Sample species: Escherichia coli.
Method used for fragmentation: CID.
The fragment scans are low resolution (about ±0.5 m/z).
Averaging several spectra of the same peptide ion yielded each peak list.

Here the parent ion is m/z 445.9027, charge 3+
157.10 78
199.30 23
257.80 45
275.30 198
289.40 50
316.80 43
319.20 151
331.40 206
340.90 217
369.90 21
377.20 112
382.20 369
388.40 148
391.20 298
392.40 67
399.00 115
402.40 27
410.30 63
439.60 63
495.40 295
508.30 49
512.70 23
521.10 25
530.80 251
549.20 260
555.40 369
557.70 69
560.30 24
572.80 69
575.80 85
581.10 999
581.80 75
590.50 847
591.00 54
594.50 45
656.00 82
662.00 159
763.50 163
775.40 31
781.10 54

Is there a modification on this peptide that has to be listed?
No, there is none to report.

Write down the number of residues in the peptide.
13 amino acid residues.

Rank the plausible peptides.
1) GVTAIITMTESGR | probable

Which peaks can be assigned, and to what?
y3 +SGR (319.20), y5 +TE (549.20), y5++ (275.30), y6++ +M (340.90), y7++ +T (391.20), y11++ (590.50), b6 (555.40), b12++ (581.10), y7-H2O++ (382.20), y9-H2O++ (495.40), y10-H2O++ (530.80)

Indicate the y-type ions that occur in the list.
y3, y5, y6, y7 and y11.

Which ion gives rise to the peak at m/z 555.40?
What appears at m/z 555.40 is b6, namely the first 6 residues (GVTAII), charge 1+.

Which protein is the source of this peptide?
Pyruvate kinase II (pykA, P21599), residues 378 to 390.

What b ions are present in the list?
b6 and b12.